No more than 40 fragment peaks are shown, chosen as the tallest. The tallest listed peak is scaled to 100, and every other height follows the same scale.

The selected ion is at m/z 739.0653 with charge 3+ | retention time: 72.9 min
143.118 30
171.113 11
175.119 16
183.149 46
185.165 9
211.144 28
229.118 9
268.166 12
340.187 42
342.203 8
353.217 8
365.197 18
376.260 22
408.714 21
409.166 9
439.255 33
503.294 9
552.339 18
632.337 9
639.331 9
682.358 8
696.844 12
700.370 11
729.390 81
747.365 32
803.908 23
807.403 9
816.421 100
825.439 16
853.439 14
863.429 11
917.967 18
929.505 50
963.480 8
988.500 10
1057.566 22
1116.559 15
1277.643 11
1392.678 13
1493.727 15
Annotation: 175.119 = y1, 503.294 = y4, 632.337 = y5, 729.390 = y6, 365.197 = y6^2, 816.421 = y7, 408.714 = y7^2, 929.505 = y8, 1057.566 = y9, 1277.643 = y11, 639.331 = y11^2, 1392.678 = y12, 696.844 = y12^2, 1493.727 = y13, 747.365 = y13^2, 803.908 = y14^2, 853.439 = y15^2, 917.967 = y16^2, 682.358 = y18^3, 171.113 = b2, 268.166 = b3, 143.118 = a2, 183.149 = int. LP-CO, 211.144 = int. LP, 229.118 = int. EV, 340.187 = int. PLE, 342.203 = int. LEV, 439.255 = int. PLEV, 552.339 = int. PLEVI
Shortlist:
  GLPLEVITN[Deamidated]GYQISPEEAKR (confidence 99%)
Modified residues: deamidation on N9; Calculated mass: 2214.1532 Da; Cleavages seen: 15 of 19; Protein: 12S seed storage protein CRB (CRB, P15456); Residues: 413-432

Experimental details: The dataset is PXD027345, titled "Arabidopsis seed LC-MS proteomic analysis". The sample was sourced from Arabidopsis thaliana. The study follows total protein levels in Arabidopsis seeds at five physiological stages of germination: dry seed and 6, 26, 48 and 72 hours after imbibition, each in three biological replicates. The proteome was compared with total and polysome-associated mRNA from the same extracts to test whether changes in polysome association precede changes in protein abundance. Experimental condition: strain: Columbia-0; material: germinating seeds; genotype: wild type; extract: total protein, chloroform/methanol precipitation, tryptic digest. The proteins were cleaved with trypsin. Instrument used: Q Exactive HF. Fragmentation used: HCD.